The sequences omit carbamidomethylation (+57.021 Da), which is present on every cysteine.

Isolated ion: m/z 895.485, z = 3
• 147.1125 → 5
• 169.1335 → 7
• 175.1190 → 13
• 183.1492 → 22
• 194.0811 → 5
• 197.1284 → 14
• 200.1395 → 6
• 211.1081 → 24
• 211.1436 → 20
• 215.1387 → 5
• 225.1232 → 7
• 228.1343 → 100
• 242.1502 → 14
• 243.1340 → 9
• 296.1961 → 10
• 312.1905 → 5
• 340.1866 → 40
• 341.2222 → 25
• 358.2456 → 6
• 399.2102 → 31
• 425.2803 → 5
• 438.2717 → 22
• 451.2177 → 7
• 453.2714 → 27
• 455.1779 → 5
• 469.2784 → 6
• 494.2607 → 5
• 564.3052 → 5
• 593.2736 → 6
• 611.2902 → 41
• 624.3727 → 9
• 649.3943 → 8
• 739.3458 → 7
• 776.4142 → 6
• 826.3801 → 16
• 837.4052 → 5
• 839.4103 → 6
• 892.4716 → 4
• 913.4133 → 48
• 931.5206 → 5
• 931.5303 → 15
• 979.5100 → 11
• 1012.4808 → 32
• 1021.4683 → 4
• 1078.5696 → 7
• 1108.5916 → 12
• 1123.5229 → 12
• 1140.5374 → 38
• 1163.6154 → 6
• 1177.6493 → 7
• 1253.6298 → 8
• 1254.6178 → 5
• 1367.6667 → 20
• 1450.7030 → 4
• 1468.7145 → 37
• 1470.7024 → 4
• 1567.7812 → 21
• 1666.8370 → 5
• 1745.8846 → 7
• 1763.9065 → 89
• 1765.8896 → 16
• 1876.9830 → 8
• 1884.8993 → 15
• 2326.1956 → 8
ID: VQIQPLELPVVTNIQVSSQPDSHR (99%)
Modified residues: none
Chemical formula: C117H194N34O38
Monoisotopic mass: 2683.4293 Da
Share of listed intensity explained: 81%
Bond coverage: 18 of 23
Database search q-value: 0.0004
Observed mass: 2683.433 Da
Residues the ladder does not order: V1-Q2, P5-E7, P20-D21, S22-H23
Peak identities:
175.1190  y1 +R
399.2102  y3 +SH
611.2902  y5 +PD
739.3458  y6 +Q
826.3801  y7 +S
913.4133  y8 +S
1012.4808  y9 +V
1140.5374  y10 +Q
1253.6298  y11 +I
1367.6667  y12 +N
1468.7145  y13 +T
1567.7812  y14 +V
1666.8370  y15 +V
1763.9065  y16 +P
1876.9830  y17 +L
1108.5916  y20++ +PLE
228.1343  b2 +VQ
341.2222  b3 +I
469.2784  b4 +Q
593.2736  y5-H2O
1123.5229  y10-NH3
1450.7030  y13-H2O
1745.8846  y16-H2O
1163.6154  y21-H2O++
211.1081  b2-NH3
200.1395  a2
169.1335  internal-PV-CO
183.1492  internal-PL-CO
197.1284  internal-PV
211.1436  internal-PL
215.1387  internal-LE-CO
225.1232  internal-LE-H2O
242.1502  internal-QI
243.1340  internal-LE
296.1961  internal-PVV
340.1866  internal-PLE
453.2714  internal-PLEL
624.3727  internal-PVVTNI
649.3943  internal-PLELPV

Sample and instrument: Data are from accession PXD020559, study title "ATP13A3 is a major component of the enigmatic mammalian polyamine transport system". The sample derives from Cricetulus griseus. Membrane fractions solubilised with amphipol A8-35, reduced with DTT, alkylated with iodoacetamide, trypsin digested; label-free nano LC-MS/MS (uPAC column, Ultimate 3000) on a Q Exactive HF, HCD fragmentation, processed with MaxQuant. Recorded for this sample: strain: CHO cells; material: cells; extract: membrane fraction. Peptides were produced with trypsin as the protease. MS instrument: Q Exactive HF. Multiply charged fragments may be listed at their singly charged m/z, since the data were charge-deconvoluted.